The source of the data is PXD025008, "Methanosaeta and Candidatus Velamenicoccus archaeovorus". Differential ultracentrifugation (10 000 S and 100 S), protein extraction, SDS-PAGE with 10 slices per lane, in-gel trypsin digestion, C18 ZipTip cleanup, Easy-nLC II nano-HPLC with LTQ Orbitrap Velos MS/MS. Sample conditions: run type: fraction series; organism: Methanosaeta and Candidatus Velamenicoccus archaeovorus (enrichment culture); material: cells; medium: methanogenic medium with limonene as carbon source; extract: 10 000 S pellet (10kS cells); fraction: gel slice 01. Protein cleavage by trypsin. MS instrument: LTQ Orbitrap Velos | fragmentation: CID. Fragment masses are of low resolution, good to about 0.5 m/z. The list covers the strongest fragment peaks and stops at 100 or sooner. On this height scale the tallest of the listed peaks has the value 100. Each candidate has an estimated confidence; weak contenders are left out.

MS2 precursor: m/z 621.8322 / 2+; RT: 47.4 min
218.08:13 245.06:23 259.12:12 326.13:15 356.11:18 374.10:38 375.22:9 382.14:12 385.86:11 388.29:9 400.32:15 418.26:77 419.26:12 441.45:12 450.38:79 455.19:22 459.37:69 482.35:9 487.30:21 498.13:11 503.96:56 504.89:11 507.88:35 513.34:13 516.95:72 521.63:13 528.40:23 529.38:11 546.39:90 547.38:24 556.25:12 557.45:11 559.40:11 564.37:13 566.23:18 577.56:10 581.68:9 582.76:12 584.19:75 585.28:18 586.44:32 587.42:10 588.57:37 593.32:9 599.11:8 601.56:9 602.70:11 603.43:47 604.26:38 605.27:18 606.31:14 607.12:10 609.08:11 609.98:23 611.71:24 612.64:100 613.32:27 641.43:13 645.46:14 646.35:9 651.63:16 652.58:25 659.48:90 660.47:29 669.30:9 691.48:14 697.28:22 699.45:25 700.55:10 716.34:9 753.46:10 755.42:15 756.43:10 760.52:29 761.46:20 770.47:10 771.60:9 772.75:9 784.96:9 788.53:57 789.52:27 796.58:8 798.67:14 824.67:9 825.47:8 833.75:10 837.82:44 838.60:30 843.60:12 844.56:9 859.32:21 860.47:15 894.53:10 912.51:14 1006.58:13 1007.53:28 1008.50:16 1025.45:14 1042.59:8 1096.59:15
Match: (-17.03)-QVDEEIKSLAK
Confidence: 0.99
PTMs: cyclisation to pyroglutamate on the N-terminus; Mass error: -0.4 ppm; Explained intensity: 43%; Cleavages seen: 9 of 10; Precursor neutral mass: 1241.650 Da
Marked peaks: 218.08 y2, 418.26 y4, 546.39 y5, 659.48 y6, 788.53 y7, 459.37 y8++, 516.95 y9++, 326.13 b3, 455.19 b4, 584.19 b5, 697.28 b6, 912.51 b8, 1025.45 b9, 1096.59 b10, 400.32 y4-H2O, 528.40 y5-H2O, 641.43 y6-H2O, 770.47 y7-H2O, 566.23 b5-H2O, 1007.53 b9-H2O, 612.64 precursor-H2O++, 419.26 y4 isotope, 547.38 y5 isotope, 585.28 b5 isotope, 660.47 y6 isotope, 789.52 y7 isotope